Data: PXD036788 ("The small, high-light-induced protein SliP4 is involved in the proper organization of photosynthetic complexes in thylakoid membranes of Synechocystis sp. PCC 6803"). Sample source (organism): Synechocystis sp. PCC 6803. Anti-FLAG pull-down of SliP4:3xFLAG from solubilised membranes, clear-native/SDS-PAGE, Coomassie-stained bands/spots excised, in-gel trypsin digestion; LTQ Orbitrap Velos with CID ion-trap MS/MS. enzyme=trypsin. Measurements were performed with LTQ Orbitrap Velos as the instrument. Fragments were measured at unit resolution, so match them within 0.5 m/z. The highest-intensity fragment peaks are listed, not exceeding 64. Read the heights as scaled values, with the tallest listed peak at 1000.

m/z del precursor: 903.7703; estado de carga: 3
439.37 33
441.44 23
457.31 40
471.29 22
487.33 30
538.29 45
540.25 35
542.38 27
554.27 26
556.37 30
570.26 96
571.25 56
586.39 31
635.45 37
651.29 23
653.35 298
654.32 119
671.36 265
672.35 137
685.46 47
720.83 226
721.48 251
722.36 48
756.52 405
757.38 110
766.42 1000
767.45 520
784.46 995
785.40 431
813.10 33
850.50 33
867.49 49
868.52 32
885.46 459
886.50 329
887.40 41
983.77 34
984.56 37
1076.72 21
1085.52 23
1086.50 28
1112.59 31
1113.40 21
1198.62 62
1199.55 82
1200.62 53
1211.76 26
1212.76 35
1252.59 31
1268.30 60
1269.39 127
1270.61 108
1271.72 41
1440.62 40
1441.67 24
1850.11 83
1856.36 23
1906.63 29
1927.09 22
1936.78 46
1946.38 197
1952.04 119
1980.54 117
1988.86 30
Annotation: 586.39 [y5], 1199.55 [y10], 1440.62 [y13], 720.83 [y13 2+], 756.52 [y14 2+], 813.10 [y15 2+], 1076.72 [y21 2+], 1269.39 [y25 2+], 1085.52 [b12], 1198.62 [b13], 635.45 [b14 2+], 1211.76 [b25 2+], 1268.30 [b26 2+], 540.25 [b6-H2O], 1252.59 [b14-NH3], 1200.62 [y10 13C], 1441.67 [y13 13C]
Best hit: TAVSQANAGADVIAPSGM[Oxidation]M[Oxidation]DGFVQAIR (0.90)
Modifications: oxidation on M18 and oxidation on M19
Molecular formula: C113H185N33O40S2
Calculated mass: 2708.2898 Da
Share of listed intensity explained: 17%
Protein: Delta-aminolevulinic acid dehydratase (hemB, P77969)
Residues: 153-179
Precursor neutral mass: 2708.289 Da
Order taken from the database: T1-A2, V3-A6, N7-V12, P15-G17, M18-F22, V23-A25